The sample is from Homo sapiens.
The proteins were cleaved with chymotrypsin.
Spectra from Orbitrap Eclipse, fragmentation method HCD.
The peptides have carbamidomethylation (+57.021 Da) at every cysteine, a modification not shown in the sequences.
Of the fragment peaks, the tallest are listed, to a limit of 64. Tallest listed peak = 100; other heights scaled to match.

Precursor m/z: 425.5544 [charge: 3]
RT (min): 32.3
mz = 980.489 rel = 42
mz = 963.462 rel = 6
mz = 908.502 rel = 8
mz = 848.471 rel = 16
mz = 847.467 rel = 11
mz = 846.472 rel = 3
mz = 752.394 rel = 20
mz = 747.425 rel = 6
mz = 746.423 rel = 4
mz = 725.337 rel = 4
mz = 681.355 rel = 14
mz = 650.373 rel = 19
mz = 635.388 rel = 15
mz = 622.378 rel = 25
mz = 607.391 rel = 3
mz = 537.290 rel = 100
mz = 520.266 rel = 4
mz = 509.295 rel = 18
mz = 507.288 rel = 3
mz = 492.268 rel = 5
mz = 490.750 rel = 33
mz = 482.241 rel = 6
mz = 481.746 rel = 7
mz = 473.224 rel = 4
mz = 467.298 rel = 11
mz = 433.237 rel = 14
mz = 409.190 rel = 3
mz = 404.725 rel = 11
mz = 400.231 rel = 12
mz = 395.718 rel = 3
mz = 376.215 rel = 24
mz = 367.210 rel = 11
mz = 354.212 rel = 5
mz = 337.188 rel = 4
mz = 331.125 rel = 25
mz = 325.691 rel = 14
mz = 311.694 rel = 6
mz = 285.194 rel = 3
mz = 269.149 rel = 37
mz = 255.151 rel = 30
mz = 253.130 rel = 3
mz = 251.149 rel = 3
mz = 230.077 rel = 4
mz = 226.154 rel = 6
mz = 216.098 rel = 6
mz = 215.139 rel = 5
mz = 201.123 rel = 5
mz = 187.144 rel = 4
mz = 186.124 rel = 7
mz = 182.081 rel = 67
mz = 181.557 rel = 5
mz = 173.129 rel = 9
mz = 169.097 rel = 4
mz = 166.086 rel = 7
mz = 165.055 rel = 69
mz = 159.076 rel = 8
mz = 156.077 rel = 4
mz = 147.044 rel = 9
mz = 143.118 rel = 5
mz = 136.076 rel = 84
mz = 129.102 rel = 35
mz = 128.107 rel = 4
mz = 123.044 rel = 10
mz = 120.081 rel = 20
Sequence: RVGSHITGGDIY
Estimated probability: 0.99
Calculated mass: 1273.6415 Da | Mass error: -0.1 ppm | Share of listed intensity explained: 63% | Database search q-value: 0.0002 | Protein: V-type proton ATPase catalytic subunit A (ATP6V1A, P38606) | Protein positions: 142-153 | Taxon: Homo sapiens | Neutral mass: 1273.641 Da | Order taken from the database: R1-S4
Ion assignments:
537.290	b5
136.076	Y immonium
182.081	y1
980.489	b10
269.149	b5^2
490.750	b10^2
622.378	a6
331.125	internal TGGD
376.215	b7^2
120.081	b2-17^2
650.373	b6
509.295	a5
325.691	b6^2
433.237	b9^2
400.231	b4
367.210	b7-18^2
404.725	b8^2
159.076	internal TG
481.746	b10-18^2
216.098	internal TGG
963.462	b10-17
482.241	b10-17^2
215.139	internal IT
230.077	internal GGD
187.144	internal IT-28
520.266	b5-17
251.149	internal HI
395.718	b8-18^2